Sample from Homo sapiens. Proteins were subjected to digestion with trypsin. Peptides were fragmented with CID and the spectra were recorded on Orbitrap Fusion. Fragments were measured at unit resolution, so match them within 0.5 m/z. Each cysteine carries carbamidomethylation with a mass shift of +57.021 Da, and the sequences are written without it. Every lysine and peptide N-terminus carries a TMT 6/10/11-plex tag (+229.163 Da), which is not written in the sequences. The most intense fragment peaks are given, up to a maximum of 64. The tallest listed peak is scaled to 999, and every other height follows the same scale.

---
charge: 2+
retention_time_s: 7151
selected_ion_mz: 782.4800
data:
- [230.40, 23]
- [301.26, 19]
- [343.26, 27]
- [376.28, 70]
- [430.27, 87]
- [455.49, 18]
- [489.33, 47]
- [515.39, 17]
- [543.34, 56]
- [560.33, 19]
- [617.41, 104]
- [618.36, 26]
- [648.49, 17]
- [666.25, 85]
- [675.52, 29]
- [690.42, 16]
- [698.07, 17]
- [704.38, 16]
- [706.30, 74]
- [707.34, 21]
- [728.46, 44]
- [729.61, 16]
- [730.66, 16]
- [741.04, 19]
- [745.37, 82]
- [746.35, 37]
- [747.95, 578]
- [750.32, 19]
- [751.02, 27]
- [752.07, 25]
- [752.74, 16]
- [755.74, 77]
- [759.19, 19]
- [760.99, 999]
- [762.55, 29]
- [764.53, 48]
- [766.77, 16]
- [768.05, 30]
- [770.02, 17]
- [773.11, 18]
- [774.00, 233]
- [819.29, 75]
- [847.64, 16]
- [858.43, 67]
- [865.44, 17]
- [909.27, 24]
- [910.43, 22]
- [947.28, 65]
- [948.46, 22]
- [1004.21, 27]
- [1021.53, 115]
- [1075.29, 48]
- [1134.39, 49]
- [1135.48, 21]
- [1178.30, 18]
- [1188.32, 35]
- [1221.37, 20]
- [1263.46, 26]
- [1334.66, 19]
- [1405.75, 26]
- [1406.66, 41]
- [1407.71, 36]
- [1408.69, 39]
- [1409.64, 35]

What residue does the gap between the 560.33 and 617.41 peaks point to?
Gap: 57.08 | Match: glycine (G) | Residue mass: 57.02

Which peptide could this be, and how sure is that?
AEIYLQGALK
Reliability: firm

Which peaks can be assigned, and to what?
* 376.28 = y1
* 489.33 = y2
* 560.33 = y3
* 617.41 = y4
* 745.37 = y5
* 858.43 = y6
* 1021.53 = y7
* 1263.46 = y9
* 430.27 = b2
* 706.30 = b4
* 819.29 = b5
* 947.28 = b6
* 728.46 = y5-NH3
* 618.36 = y4 M+1
* 707.34 = b4 M+1
* 729.61 = y5-NH3 M+1
* 746.35 = y5 M+1
* 948.46 = b6 M+1

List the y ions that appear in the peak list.
y1, y2, y3, y4, y5, y6, y7 and y9.